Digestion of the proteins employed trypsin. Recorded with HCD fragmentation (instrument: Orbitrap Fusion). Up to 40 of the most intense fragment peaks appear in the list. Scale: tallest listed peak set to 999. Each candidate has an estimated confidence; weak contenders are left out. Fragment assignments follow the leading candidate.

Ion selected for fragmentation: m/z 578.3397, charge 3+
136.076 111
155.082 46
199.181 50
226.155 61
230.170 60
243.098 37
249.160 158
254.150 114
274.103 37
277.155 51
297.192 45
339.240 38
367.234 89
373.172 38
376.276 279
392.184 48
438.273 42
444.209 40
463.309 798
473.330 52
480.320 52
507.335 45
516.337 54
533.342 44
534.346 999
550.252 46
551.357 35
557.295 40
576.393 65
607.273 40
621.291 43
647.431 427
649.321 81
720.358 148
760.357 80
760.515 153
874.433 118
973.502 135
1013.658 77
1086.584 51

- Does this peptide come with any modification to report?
  Yes, specifically a TMT 6/10/11-plex tag on K15.

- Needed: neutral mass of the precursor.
  It comes to 1731.997 Da, via (m/z − 1.00728) × 3.

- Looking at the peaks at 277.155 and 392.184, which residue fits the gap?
  Peak-to-peak difference 115.029; matches aspartate (D), residue mass 115.027.

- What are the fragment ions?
  136.076: imm. Y, 155.082: PG internal, 230.170: tag ion, 249.160: a(2)+, 254.150: PGV internal, 274.103: DSA internal, 277.155: b(2)+, 367.234: PGVL internal, 373.172: DSAV internal, 376.276: y(1)+, 392.184: b(3)+, 463.309: y(2)+, 480.320: PGVLL internal, 507.335: y(8)++, 516.337: y(3)-H2O+, 534.346: y(3)+, 550.252: b(5)+, 551.357: PGVLLA internal, 647.431: y(4)+, 649.321: b(6)+, 720.358: b(7)+, 760.515: y(5)+, 874.433: b(9)+, 973.502: b(10)+, 1013.658: y(8)+, 1086.584: b(11)+

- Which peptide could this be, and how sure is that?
  LYDSAVAPGVLLASK[TMT6plex]
Certainty: confident

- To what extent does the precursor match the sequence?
  Referenced to the computed m/z of 578.3397, the error is -0.1 ppm.

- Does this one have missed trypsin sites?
  Zero.